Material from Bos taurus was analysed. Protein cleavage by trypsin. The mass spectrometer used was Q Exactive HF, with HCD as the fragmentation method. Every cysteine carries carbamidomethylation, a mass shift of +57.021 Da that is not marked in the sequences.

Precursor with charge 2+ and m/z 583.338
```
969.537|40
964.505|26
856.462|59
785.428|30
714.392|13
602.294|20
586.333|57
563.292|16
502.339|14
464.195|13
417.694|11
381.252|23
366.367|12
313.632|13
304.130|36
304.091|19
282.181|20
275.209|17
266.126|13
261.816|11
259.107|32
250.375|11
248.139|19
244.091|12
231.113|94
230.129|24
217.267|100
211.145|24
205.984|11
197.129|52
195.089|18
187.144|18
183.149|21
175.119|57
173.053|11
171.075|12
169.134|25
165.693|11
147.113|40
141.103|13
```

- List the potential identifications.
  1. VPLAAQPQVSR [very high, 99%]

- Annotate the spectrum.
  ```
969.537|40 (unknown)
964.505|26 (unknown)
856.462|59 (y8+)
785.428|30 (y7+)
714.392|13 (y6+)
602.294|20 (unknown)
586.333|57 (y5+)
563.292|16 (unknown)
502.339|14 (unknown)
464.195|13 (unknown)
417.694|11 (unknown)
381.252|23 (b4+)
366.367|12 (unknown)
313.632|13 (unknown)
304.130|36 (unknown)
304.091|19 (unknown)
282.181|20 (int(PLA))
275.209|17 (unknown)
266.126|13 (unknown)
261.816|11 (unknown)
259.107|32 (unknown)
250.375|11 (unknown)
248.139|19 (unknown)
244.091|12 (unknown)
231.113|94 (unknown)
230.129|24 (unknown)
217.267|100 (unknown)
211.145|24 (unknown)
205.984|11 (unknown)
197.129|52 (b2+)
195.089|18 (unknown)
187.144|18 (unknown)
183.149|21 (unknown)
175.119|57 (y1+)
173.053|11 (unknown)
171.075|12 (unknown)
169.134|25 (a2+)
165.693|11 (unknown)
147.113|40 (unknown)
141.103|13 (unknown)
```

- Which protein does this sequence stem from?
  GPRIN family member 3 (GPRIN3, G3N2G3), residues 282 to 292.

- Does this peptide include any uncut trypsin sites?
  There are none.